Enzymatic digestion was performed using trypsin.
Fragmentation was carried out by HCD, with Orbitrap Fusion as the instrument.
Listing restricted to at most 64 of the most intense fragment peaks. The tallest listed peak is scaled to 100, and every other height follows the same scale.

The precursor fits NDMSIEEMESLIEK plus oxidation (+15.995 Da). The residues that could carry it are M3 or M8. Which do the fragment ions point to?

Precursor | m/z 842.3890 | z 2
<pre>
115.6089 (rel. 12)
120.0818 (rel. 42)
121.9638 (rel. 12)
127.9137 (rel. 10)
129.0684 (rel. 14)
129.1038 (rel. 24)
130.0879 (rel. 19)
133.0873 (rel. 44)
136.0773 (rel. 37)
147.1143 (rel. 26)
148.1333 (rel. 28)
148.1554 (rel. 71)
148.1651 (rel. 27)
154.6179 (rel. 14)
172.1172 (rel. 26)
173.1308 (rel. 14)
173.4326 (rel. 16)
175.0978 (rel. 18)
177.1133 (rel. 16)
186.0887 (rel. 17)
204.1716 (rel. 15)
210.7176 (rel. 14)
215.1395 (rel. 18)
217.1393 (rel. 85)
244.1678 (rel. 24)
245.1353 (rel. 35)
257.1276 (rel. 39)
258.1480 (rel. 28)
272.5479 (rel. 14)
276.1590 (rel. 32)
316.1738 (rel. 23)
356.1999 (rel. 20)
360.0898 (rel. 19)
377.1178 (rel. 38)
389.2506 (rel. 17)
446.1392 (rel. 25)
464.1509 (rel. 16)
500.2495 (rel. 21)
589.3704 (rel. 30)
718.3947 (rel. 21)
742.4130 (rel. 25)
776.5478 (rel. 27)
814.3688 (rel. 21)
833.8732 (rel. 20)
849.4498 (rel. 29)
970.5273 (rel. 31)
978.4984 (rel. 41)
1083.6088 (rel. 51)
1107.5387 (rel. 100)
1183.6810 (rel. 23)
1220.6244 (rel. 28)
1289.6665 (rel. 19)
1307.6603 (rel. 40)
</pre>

NDM(ox)SIEEMESLIEK, with M3 as the site. Compatible with y8 at 978.4984, y9 at 1107.5387 and y11 at 1307.6603: M3. Not compatible: M8.

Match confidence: very high, 99%
Annotation: y1-18 129.1038; y1-17 130.0879; y1 147.1143; y2-18 258.1480; y2 276.1590; b3-17 360.0898; b3 377.1178; b4-18 446.1392; b4 464.1509; parent-17(2+) 833.8732; y7 849.4498; y8 978.4984; y9 1107.5387; y10 1220.6244; y11 1307.6603